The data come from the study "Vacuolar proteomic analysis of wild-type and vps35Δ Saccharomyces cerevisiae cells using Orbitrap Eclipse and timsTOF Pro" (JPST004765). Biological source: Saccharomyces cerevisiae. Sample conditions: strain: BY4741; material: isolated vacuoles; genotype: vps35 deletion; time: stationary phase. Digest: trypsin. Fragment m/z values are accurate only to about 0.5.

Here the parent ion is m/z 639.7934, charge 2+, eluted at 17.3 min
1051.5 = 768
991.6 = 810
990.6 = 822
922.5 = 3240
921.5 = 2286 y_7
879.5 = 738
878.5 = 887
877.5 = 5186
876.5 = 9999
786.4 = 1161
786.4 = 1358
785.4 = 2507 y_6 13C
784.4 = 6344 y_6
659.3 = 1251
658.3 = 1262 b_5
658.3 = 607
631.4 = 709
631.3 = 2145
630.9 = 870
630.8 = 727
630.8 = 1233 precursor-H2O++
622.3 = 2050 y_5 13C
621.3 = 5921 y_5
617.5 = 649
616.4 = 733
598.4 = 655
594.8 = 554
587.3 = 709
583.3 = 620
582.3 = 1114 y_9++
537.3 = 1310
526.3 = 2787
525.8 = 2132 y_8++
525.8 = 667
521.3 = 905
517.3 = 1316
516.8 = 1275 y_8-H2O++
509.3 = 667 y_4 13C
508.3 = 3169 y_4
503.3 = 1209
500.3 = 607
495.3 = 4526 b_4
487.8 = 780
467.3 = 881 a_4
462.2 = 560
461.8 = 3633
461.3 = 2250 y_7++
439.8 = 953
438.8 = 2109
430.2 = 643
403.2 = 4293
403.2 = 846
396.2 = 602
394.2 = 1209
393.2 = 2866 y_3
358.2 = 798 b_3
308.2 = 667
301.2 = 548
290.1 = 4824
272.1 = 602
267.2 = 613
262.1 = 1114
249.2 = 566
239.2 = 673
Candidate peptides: {"DLEHYIDSMR": "99%"}
Mods: none | Molecular formula: C54H83N15O19S | Calculated mass: 1277.5710 Da | Error: +0.9 ppm | Bond coverage: 7 of 9 | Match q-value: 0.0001 | Organism: Saccharomyces cerevisiae | Precursor neutral mass: 1277.572 Da